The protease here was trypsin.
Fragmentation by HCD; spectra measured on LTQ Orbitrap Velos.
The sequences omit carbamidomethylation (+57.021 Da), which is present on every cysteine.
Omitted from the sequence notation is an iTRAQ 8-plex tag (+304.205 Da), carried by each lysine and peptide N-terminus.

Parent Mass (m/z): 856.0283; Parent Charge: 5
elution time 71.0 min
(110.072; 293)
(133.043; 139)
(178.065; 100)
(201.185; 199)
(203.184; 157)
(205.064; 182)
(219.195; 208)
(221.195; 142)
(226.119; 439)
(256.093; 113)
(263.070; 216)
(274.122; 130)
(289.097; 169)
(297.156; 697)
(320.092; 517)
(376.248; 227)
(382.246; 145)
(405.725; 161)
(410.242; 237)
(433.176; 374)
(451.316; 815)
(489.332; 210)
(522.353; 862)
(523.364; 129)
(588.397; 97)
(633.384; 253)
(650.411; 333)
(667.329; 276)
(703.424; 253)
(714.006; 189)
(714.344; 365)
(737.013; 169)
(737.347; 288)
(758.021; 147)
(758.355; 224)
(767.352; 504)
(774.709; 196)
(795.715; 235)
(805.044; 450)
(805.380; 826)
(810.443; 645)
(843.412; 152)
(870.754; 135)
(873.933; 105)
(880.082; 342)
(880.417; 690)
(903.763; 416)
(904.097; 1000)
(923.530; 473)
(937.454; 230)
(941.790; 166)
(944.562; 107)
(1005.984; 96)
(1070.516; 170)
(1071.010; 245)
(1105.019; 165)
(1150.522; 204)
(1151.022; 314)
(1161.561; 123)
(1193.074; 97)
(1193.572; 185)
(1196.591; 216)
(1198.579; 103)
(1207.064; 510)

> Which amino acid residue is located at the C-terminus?
Lysine (K)

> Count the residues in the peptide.
A total of 32 residues.

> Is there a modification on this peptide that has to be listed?
Yes, the peptide carries oxidation on M25.

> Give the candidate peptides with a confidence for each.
{"AIVDCGFEHPSEVQHECIPQAILGM[Oxidation]DVLCQAK": "firm"}

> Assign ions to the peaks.
110.072	Imm-H
133.043	Imm-C(cam)
205.064	internal GM[Oxidation]
226.119	internal PQ
263.070	internal M[Oxidation]D
274.122	internal CI
289.097	internal CQ
297.156	internal PQA
320.092	internal GM[Oxidation]D
376.248	b1
405.725	y4^2+
410.242	internal IPQA
433.176	internal LGM[Oxidation]D
451.316	y1
489.332	b2
522.353	y2
523.364	y2 isotope
588.397	b3
633.384	y3-NH3
650.411	y3
667.329	b9^2+
703.424	b4
714.006	b16^3+
714.344	b16^3+ isotope
758.355	y30^5+
767.352	b17^3+
805.044	b18^3+
805.380	b18^3+ isotope
810.443	y4
880.082	b20^3+
880.417	b20^3+ isotope
903.763	b21^3+
904.097	b21^3+ isotope
923.530	y5
937.454	b14^2+
1005.984	b15^2+
1070.516	b16^2+
1071.010	b16^2+ isotope
1150.522	b17^2+
1151.022	b17^2+ isotope
1196.591	b8
1207.064	b18^2+